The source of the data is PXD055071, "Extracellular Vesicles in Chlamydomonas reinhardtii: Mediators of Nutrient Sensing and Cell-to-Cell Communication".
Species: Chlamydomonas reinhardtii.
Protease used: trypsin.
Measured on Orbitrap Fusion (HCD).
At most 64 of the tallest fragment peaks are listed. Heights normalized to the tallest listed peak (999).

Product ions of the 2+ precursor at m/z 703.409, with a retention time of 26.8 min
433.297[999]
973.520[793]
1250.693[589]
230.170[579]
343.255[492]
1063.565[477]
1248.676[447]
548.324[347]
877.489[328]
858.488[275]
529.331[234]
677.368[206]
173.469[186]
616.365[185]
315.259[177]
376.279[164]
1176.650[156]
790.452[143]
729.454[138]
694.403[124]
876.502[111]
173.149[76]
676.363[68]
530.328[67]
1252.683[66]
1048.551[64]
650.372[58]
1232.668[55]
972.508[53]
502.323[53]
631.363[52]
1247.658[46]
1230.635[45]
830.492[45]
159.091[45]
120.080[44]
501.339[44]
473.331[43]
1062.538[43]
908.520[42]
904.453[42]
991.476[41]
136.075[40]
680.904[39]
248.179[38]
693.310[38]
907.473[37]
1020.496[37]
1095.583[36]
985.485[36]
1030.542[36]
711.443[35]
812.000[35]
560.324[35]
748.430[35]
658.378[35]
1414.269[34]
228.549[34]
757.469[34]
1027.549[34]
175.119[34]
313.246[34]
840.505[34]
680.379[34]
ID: [TMT6plex]-LWSLEDGK[TMT6plex]
P(correct): 99%
Could also be: none
Modifications: a TMT 6/10/11-plex tag on the N-terminus and a TMT 6/10/11-plex tag on K8; Matched intensity: 65%; Backbone bonds with an ion: 7 of 7; Protein: Ion transport domain-containing protein (CHLRE_10g434600v5, A0A2K3DA34); Order not fixed by the main ion series: none
Fragment annotation: y2 = 433.30; b6 = 973.52; intact tag = 230.17; b1 = 343.26; y7 = 1063.57; y3 = 548.32; y6 = 877.49; b5 = 858.49; b2 = 529.33; y4 = 677.37; b3 = 616.37; a1 = 315.26; y1 = 376.28; y5 = 790.45; b4 = 729.45; precursor-H2O^2 = 694.40; a5 = 830.49; Imm-W = 159.09; a2 = 501.34; b7 = 1030.54; b4-H2O = 711.44